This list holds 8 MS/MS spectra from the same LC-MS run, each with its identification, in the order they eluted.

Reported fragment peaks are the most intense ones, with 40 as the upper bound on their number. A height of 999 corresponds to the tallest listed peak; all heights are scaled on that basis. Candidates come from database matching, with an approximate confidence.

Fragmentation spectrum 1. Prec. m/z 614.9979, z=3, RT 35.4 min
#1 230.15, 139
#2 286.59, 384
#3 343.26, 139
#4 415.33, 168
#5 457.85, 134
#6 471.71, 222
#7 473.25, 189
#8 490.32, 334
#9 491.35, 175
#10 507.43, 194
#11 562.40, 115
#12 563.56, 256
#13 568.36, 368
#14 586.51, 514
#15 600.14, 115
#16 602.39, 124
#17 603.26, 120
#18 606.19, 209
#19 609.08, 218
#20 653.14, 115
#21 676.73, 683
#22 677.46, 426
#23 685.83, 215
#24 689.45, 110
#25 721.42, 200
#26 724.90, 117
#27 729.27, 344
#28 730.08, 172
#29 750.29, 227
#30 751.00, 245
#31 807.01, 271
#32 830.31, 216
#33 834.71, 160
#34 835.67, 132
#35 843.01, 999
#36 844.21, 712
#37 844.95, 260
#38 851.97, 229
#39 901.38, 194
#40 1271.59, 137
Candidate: [TMT6plex]-RADTVGLAC[Nethylmaleimide]EAINR
How sure: 0.99
Explained peaks:
#1 230.15, 139 none
#2 286.59, 384 b3²⁺
#3 343.26, 139 none
#4 415.33, 168 b6²⁺
#5 457.85, 134 none
#6 471.71, 222 b7²⁺
#7 473.25, 189 y4
#8 490.32, 334 none
#9 491.35, 175 none
#10 507.43, 194 b8²⁺
#11 562.40, 115 none
#12 563.56, 256 none
#13 568.36, 368 none
#14 586.51, 514 none
#15 600.14, 115 none
#16 602.39, 124 y5
#17 603.26, 120 none
#18 606.19, 209 none
#19 609.08, 218 precursor-H2O³⁺
#20 653.14, 115 none
#21 676.73, 683 b10-H2O²⁺
#22 677.46, 426 none
#23 685.83, 215 b10²⁺
#24 689.45, 110 none
#25 721.42, 200 b11²⁺
#26 724.90, 117 none
#27 729.27, 344 y13²⁺
#28 730.08, 172 none
#29 750.29, 227 none
#30 751.00, 245 none
#31 807.01, 271 none
#32 830.31, 216 y6
#33 834.71, 160 b13²⁺
#34 835.67, 132 none
#35 843.01, 999 none
#36 844.21, 712 none
#37 844.95, 260 none
#38 851.97, 229 none
#39 901.38, 194 y7
#40 1271.59, 137 y11

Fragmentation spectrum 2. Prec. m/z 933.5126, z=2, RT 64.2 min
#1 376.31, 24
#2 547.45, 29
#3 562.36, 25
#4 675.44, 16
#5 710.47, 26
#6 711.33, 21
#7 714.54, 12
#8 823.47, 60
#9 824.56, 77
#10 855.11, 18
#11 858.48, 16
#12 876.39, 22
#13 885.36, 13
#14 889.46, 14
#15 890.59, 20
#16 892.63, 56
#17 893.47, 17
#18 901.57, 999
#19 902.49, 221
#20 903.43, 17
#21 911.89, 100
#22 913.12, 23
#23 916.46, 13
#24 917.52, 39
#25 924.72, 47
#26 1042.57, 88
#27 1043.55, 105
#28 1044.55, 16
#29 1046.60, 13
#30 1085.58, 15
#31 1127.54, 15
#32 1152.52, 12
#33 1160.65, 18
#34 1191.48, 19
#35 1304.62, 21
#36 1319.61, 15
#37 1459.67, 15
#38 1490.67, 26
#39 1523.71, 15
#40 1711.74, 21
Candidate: [TMT6plex]-LSM[Oxidation]ENEELLWK[TMT6plex]
How sure: 0.90
Explained peaks:
#1 376.31, 24 y1
#2 547.45, 29 none
#3 562.36, 25 y2
#4 675.44, 16 y3
#5 710.47, 26 none
#6 711.33, 21 none
#7 714.54, 12 none
#8 823.47, 60 none
#9 824.56, 77 none
#10 855.11, 18 none
#11 858.48, 16 none
#12 876.39, 22 none
#13 885.36, 13 none
#14 889.46, 14 none
#15 890.59, 20 none
#16 892.63, 56 none
#17 893.47, 17 none
#18 901.57, 999 none
#19 902.49, 221 none
#20 903.43, 17 none
#21 911.89, 100 none
#22 913.12, 23 none
#23 916.46, 13 none
#24 917.52, 39 y5
#25 924.72, 47 none
#26 1042.57, 88 none
#27 1043.55, 105 none
#28 1044.55, 16 none
#29 1046.60, 13 none
#30 1085.58, 15 none
#31 1127.54, 15 none
#32 1152.52, 12 none
#33 1160.65, 18 none
#34 1191.48, 19 none
#35 1304.62, 21 b9
#36 1319.61, 15 none
#37 1459.67, 15 none
#38 1490.67, 26 b10
#39 1523.71, 15 none
#40 1711.74, 21 none

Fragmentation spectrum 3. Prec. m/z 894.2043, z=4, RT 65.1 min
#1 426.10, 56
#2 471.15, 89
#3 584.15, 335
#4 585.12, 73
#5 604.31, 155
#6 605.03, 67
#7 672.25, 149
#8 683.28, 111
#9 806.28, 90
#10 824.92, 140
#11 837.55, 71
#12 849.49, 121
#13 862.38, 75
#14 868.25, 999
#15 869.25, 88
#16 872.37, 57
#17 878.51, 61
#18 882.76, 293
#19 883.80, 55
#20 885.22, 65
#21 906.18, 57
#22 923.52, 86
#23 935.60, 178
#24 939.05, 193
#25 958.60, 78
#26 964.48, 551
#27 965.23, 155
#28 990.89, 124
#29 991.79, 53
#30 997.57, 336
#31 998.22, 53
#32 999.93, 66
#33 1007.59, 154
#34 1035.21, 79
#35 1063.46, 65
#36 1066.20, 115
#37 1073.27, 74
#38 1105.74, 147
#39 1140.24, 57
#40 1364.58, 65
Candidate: [TMT6plex]-C[Nethylmaleimide]QNLVSSDYPVHIDK[TMT6plex]VEEQSDC[Nethylmaleimide]K[TMT6plex]
How sure: 0.90
Explained peaks:
#1 426.10, 56 none
#2 471.15, 89 none
#3 584.15, 335 none
#4 585.12, 73 none
#5 604.31, 155 y2
#6 605.03, 67 none
#7 672.25, 149 a3 or y12³⁺
#8 683.28, 111 b3-NH3
#9 806.28, 90 y4
#10 824.92, 140 y9²⁺
#11 837.55, 71 none
#12 849.49, 121 b12²⁺
#13 862.38, 75 none
#14 868.25, 999 none
#15 869.25, 88 none
#16 872.37, 57 none
#17 878.51, 61 none
#18 882.76, 293 y10²⁺ or y18-NH3³⁺
#19 883.80, 55 none
#20 885.22, 65 none
#21 906.18, 57 b13²⁺
#22 923.52, 86 b19³⁺
#23 935.60, 178 none
#24 939.05, 193 y11²⁺
#25 958.60, 78 none
#26 964.48, 551 none
#27 965.23, 155 none
#28 990.89, 124 b21³⁺ or y21-H2O³⁺
#29 991.79, 53 none
#30 997.57, 336 none
#31 998.22, 53 none
#32 999.93, 66 none
#33 1007.59, 154 y12²⁺
#34 1035.21, 79 none
#35 1063.46, 65 y6
#36 1066.20, 115 none
#37 1073.27, 74 none
#38 1105.74, 147 y14²⁺
#39 1140.24, 57 none
#40 1364.58, 65 b9

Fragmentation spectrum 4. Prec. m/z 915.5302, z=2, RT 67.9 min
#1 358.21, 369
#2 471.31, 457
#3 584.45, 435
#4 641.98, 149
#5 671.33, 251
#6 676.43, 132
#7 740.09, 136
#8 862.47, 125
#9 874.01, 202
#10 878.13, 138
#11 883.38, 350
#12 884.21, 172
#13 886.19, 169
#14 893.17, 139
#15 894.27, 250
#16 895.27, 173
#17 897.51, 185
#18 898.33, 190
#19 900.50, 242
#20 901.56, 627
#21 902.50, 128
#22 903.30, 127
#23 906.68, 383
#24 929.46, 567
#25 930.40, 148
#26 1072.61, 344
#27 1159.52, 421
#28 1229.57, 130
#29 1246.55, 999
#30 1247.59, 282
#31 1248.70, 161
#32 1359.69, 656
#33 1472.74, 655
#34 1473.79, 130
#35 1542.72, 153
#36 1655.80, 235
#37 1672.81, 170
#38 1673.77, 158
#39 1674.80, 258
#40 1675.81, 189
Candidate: [TMT6plex]-QLLSSGNPQGAFLIR
How sure: 0.99
Explained peaks:
#1 358.21, 369 b1
#2 471.31, 457 b2
#3 584.45, 435 b3
#4 641.98, 149 none
#5 671.33, 251 b4
#6 676.43, 132 y6
#7 740.09, 136 none
#8 862.47, 125 none
#9 874.01, 202 none
#10 878.13, 138 none
#11 883.38, 350 none
#12 884.21, 172 none
#13 886.19, 169 none
#14 893.17, 139 none
#15 894.27, 250 none
#16 895.27, 173 none
#17 897.51, 185 none
#18 898.33, 190 none
#19 900.50, 242 none
#20 901.56, 627 y8
#21 902.50, 128 y8 isotope
#22 903.30, 127 none
#23 906.68, 383 precursor-H2O²⁺
#24 929.46, 567 b7
#25 930.40, 148 b7 isotope
#26 1072.61, 344 y10
#27 1159.52, 421 y11
#28 1229.57, 130 y12-NH3
#29 1246.55, 999 y12
#30 1247.59, 282 y12 isotope
#31 1248.70, 161 none
#32 1359.69, 656 y13
#33 1472.74, 655 y14
#34 1473.79, 130 y14 isotope
#35 1542.72, 153 b13
#36 1655.80, 235 b14
#37 1672.81, 170 none
#38 1673.77, 158 none
#39 1674.80, 258 none
#40 1675.81, 189 none

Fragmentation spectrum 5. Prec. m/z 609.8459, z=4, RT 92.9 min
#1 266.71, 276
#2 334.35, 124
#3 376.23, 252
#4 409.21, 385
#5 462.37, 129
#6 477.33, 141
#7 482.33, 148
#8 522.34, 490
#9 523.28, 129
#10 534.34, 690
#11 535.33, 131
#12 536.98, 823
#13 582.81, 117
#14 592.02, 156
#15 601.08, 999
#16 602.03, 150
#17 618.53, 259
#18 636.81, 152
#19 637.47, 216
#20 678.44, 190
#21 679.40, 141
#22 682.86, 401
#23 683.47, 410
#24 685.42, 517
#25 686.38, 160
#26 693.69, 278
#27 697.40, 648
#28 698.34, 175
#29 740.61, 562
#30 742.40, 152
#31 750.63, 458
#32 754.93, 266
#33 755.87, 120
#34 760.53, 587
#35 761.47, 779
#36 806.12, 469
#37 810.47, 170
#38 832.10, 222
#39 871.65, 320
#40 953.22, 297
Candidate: [TMT6plex]-RLPVMMDEALNYLEK[TMT6plex]R
How sure: 0.99
Explained peaks:
#1 266.71, 276 y2²⁺
#2 334.35, 124 none
#3 376.23, 252 none
#4 409.21, 385 none
#5 462.37, 129 none
#6 477.33, 141 none
#7 482.33, 148 b2-NH3
#8 522.34, 490 none
#9 523.28, 129 none
#10 534.34, 690 none
#11 535.33, 131 none
#12 536.98, 823 b7²⁺
#13 582.81, 117 y7²⁺
#14 592.02, 156 none
#15 601.08, 999 b8²⁺
#16 602.03, 150 none
#17 618.53, 259 y8²⁺
#18 636.81, 152 b9²⁺
#19 637.47, 216 none
#20 678.44, 190 none
#21 679.40, 141 none
#22 682.86, 401 y9²⁺
#23 683.47, 410 none
#24 685.42, 517 none
#25 686.38, 160 none
#26 693.69, 278 b10²⁺
#27 697.40, 648 none
#28 698.34, 175 none
#29 740.61, 562 y10²⁺
#30 742.40, 152 none
#31 750.63, 458 b11²⁺
#32 754.93, 266 b15³⁺
#33 755.87, 120 none
#34 760.53, 587 none
#35 761.47, 779 none
#36 806.12, 469 y11²⁺
#37 810.47, 170 none
#38 832.10, 222 b12²⁺
#39 871.65, 320 y12²⁺
#40 953.22, 297 b14²⁺

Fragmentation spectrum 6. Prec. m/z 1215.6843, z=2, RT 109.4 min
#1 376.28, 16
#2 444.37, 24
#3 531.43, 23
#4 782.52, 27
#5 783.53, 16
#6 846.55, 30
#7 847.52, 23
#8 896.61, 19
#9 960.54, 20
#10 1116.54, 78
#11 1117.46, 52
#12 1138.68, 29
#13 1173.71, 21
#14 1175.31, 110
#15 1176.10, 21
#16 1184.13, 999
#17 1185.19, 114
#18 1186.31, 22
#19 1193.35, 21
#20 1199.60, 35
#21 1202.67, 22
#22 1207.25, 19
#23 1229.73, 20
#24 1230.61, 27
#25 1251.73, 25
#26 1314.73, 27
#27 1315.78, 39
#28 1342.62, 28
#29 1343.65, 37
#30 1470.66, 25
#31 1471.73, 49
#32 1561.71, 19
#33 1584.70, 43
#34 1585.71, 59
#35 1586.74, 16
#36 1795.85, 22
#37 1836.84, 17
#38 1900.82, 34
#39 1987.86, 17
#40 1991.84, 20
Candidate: [TMT6plex]-TISPQNMDILQNPLM[Oxidation]IK[TMT6plex]
How sure: 0.90
Explained peaks:
#1 376.28, 16 y1
#2 444.37, 24 b2
#3 531.43, 23 b3
#4 782.52, 27 none
#5 783.53, 16 none
#6 846.55, 30 y5
#7 847.52, 23 none
#8 896.61, 19 none
#9 960.54, 20 y6
#10 1116.54, 78 b8
#11 1117.46, 52 b8 isotope
#12 1138.68, 29 none
#13 1173.71, 21 none
#14 1175.31, 110 none
#15 1176.10, 21 none
#16 1184.13, 999 none
#17 1185.19, 114 none
#18 1186.31, 22 none
#19 1193.35, 21 none
#20 1199.60, 35 none
#21 1202.67, 22 none
#22 1207.25, 19 none
#23 1229.73, 20 b9
#24 1230.61, 27 none
#25 1251.73, 25 none
#26 1314.73, 27 none
#27 1315.78, 39 none
#28 1342.62, 28 b10
#29 1343.65, 37 none
#30 1470.66, 25 b11
#31 1471.73, 49 none
#32 1561.71, 19 none
#33 1584.70, 43 b12
#34 1585.71, 59 none
#35 1586.74, 16 none
#36 1795.85, 22 none
#37 1836.84, 17 none
#38 1900.82, 34 none
#39 1987.86, 17 none
#40 1991.84, 20 none

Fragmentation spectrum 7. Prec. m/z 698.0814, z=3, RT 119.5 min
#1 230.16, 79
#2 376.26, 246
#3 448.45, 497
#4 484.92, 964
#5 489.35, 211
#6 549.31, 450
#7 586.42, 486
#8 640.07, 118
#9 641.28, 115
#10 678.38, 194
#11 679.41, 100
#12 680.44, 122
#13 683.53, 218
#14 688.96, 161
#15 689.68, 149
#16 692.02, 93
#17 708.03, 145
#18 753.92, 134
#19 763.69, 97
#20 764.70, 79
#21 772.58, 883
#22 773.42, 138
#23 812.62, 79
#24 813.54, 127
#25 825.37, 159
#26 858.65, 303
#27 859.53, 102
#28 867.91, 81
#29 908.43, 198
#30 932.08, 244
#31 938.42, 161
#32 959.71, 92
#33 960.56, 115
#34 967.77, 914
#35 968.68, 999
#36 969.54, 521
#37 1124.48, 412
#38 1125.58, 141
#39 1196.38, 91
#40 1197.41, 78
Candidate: [TMT6plex]-FGDEFLGELRLPLK[TMT6plex]
How sure: 0.99
Explained peaks:
#1 230.16, 79 none
#2 376.26, 246 y1
#3 448.45, 497 none
#4 484.92, 964 y6²⁺
#5 489.35, 211 y2
#6 549.31, 450 b3 or y7²⁺
#7 586.42, 486 y3
#8 640.07, 118 none
#9 641.28, 115 none
#10 678.38, 194 b4
#11 679.41, 100 b4 isotope
#12 680.44, 122 none
#13 683.53, 218 none
#14 688.96, 161 none
#15 689.68, 149 none
#16 692.02, 93 precursor-H2O³⁺
#17 708.03, 145 y10²⁺
#18 753.92, 134 b11²⁺
#19 763.69, 97 y11-H2O²⁺
#20 764.70, 79 none
#21 772.58, 883 y11²⁺
#22 773.42, 138 none
#23 812.62, 79 none
#24 813.54, 127 none
#25 825.37, 159 b5
#26 858.65, 303 y13²⁺
#27 859.53, 102 none
#28 867.91, 81 none
#29 908.43, 198 none
#30 932.08, 244 none
#31 938.42, 161 b6
#32 959.71, 92 none
#33 960.56, 115 none
#34 967.77, 914 none
#35 968.68, 999 y6
#36 969.54, 521 y6 isotope
#37 1124.48, 412 b8
#38 1125.58, 141 b8 isotope
#39 1196.38, 91 none
#40 1197.41, 78 none

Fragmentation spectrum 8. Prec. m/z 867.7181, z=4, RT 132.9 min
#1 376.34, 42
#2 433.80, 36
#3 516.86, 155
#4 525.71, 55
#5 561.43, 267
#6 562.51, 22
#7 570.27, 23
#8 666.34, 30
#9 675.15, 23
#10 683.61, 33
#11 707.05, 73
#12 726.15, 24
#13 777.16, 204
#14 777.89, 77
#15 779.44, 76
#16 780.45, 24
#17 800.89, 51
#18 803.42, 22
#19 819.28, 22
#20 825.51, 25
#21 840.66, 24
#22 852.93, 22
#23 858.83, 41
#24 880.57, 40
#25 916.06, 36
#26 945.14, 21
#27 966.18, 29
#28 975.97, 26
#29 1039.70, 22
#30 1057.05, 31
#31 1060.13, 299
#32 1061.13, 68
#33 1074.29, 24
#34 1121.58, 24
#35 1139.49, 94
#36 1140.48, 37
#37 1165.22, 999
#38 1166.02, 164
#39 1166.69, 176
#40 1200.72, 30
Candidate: [TMT6plex]-SYWLSTTAPLPMMPVAEEEIK[TMT6plex]PYISR
How sure: 0.90
Explained peaks:
#1 376.34, 42 none
#2 433.80, 36 none
#3 516.86, 155 none
#4 525.71, 55 none
#5 561.43, 267 none
#6 562.51, 22 none
#7 570.27, 23 none
#8 666.34, 30 b3
#9 675.15, 23 none
#10 683.61, 33 none
#11 707.05, 73 none
#12 726.15, 24 none
#13 777.16, 204 y18³⁺
#14 777.89, 77 none
#15 779.44, 76 b4
#16 780.45, 24 b4 isotope
#17 800.89, 51 none
#18 803.42, 22 none
#19 819.28, 22 none
#20 825.51, 25 none
#21 840.66, 24 none
#22 852.93, 22 none
#23 858.83, 41 none
#24 880.57, 40 y13²⁺
#25 916.06, 36 none
#26 945.14, 21 none
#27 966.18, 29 none
#28 975.97, 26 none
#29 1039.70, 22 none
#30 1057.05, 31 none
#31 1060.13, 299 y16²⁺
#32 1061.13, 68 none
#33 1074.29, 24 none
#34 1121.58, 24 b8-H2O
#35 1139.49, 94 b8
#36 1140.48, 37 b8 isotope
#37 1165.22, 999 y18²⁺
#38 1166.02, 164 none
#39 1166.69, 176 none
#40 1200.72, 30 y19²⁺

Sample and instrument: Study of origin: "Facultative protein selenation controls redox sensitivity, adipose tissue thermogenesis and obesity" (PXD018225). The material is from Mus musculus. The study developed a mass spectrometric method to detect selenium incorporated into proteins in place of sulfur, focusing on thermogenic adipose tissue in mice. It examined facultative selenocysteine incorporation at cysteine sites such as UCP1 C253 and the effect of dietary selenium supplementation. Tissue homogenized with TCEP and iodoacetamide or NEM alkylation, LysC/trypsin digestion, C18 SPE; nanoLC C18 180 min gradient, data-dependent MS/MS on Orbitrap (Fusion/Velos), some experiments with TMT SPS-MS3 quantitation. Digestion of the proteins employed trypsin. Spectra were acquired by CID fragmentation; the instrument was LTQ Orbitrap Velos. Low-resolution MS/MS; allow 0.5 m/z on fragment masses.